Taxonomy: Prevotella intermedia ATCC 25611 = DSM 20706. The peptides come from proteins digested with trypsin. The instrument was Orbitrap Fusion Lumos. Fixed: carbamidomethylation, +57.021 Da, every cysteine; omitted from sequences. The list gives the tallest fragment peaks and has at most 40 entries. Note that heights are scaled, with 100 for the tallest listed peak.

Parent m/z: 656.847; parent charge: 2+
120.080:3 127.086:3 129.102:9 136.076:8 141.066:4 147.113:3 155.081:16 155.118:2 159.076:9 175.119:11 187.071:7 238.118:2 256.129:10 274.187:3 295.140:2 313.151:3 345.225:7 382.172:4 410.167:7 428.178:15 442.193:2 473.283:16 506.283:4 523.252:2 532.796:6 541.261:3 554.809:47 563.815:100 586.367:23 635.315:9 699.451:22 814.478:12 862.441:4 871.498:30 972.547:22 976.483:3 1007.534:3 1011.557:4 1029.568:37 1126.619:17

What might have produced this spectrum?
{"GEPGTGDIIQAVR": "99%"}

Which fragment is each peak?
127.086 → PG-CO internal
155.081 → PG internal
159.076 → a2
175.119 → y1
187.071 → b2
256.129 → a3
274.187 → y2
313.151 → PGTG internal
345.225 → y3
428.178 → PGTGD internal
442.193 → b5
473.283 → y4
506.283 → y10-H2O²⁺
541.261 → PGTGDI internal
554.809 → y11-H2O²⁺
563.815 → y11²⁺
586.367 → y5
699.451 → y6
814.478 → y7
871.498 → y8
972.547 → y9
1011.557 → y10-H2O
1029.568 → y10
1126.619 → y11

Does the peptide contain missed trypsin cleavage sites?
There are none.

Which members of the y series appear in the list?
y1, y2, y3, y4, y5, y6, y7, y8, y9, y10 and y11.

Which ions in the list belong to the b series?
b2 and b5.